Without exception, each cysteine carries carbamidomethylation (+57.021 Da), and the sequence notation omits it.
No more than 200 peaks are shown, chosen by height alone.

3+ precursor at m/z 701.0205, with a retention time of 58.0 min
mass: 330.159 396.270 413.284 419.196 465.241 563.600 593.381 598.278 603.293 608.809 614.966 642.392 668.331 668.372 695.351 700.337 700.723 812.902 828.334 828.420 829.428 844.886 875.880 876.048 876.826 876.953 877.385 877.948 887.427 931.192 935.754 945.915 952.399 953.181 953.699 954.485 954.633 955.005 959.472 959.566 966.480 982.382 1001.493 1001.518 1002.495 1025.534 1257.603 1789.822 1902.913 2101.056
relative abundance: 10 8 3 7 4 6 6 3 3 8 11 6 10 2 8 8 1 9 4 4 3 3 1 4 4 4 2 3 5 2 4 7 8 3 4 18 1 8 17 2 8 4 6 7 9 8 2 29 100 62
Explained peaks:
y7: 959.472
y9++ +RT: 608.809
y13++: 844.886
y14 +T: 1789.822
y15 +L: 1902.913
y16++ +V: 1001.493
b7: 828.420
y3-H2O: 419.196
p-NH3+++: 695.351
p: 2101.056
b7 isotope: 829.428
Peptide: VVLTDYHGRTPYVYFDR
How sure: fairly confident
Elemental formula: C98H141N25O27
Monoisotopic mass: 2100.0429 Da
Mass error: -1.5 ppm
Intensity explained: 54%
Backbone bonds with an ion: 7 of 16
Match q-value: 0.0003
Precursor neutral mass: 2100.040 Da

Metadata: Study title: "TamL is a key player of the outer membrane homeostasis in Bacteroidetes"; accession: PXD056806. Sample from Flavobacterium johnsoniae. Sample details: medium: CYE medium. Proteins were subjected to digestion with trypsin. Mass spectrometer used: timsTOF Pro.